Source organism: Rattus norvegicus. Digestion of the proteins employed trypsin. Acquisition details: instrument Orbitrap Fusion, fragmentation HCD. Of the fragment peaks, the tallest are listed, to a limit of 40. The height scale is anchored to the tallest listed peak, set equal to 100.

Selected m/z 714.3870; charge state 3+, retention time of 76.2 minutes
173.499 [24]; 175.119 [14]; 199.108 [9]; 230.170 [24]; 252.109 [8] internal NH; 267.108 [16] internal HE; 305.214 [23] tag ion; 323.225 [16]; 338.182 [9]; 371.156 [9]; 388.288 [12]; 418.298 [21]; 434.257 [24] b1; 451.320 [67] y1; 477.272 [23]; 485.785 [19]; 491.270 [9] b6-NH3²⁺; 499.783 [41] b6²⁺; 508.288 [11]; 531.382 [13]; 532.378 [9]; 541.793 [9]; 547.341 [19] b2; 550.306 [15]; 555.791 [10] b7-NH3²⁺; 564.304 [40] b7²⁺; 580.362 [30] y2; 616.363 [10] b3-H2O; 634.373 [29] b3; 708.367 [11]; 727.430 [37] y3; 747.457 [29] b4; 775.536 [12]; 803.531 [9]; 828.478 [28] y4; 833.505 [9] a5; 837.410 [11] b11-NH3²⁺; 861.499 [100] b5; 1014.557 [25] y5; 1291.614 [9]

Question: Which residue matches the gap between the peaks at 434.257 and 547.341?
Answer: Observed 113.084, residue mass 113.084, matched to leucine or isoleucine (L/I).

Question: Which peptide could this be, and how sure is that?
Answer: [TMTpro]-EISLNHEWTFEK[TMTpro]
Match probability: 0.99

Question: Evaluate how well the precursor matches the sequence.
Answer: Error in ppm: -2.7 (calculated m/z 714.3889).

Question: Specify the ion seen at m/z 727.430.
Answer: Ion: y3. m/z: 727.430. Corresponds to the last 3 residues (FEK), charge 1+.